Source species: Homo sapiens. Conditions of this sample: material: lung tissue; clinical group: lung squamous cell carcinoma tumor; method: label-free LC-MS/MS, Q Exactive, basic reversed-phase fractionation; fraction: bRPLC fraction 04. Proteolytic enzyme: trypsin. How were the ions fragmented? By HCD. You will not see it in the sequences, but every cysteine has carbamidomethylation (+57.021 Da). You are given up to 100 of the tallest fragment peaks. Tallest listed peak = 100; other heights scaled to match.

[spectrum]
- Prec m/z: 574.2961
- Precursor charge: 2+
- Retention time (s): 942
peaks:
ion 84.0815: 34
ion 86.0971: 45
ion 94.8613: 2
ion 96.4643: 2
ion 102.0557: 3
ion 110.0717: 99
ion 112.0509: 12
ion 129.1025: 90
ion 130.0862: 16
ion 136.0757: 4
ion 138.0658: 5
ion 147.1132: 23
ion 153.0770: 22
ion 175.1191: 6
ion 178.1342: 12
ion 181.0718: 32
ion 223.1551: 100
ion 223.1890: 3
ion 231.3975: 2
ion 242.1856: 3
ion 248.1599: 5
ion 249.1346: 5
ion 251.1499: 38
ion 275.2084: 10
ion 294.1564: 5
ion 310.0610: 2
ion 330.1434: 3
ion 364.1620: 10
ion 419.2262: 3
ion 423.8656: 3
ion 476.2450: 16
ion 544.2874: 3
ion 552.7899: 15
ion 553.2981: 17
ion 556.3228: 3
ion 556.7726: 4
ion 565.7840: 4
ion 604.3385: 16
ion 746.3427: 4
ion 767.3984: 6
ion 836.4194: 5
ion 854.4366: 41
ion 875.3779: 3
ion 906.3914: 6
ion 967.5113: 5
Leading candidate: [+43.0058]-HISYKGGNTK (confidence 99%)
Mods: carbamylation on the N-terminus; Chemical formula: C49H78N16O16; Precursor mass error: -0.5 ppm; Explained intensity: 63%; Bonds covered: 8 of 9; Order taken from the database: G7-N8
Peak identities: 110.0717 immonium H, 129.1025 y1-H2O, 86.0971 immonium L/I, 854.4366 y8, 84.0815 immonium K-NH3, 181.0718 b1, 147.1132 y1, 153.0770 a1, 604.3385 y6, 476.2450 y5, 130.0862 y1-NH3, 767.3984 y7, 967.5113 y9, 836.4194 y8-H2O, 294.1564 b2, 248.1599 y2, 136.0757 immonium Y, 565.7840 precursor-NH3(2+), 419.2262 y4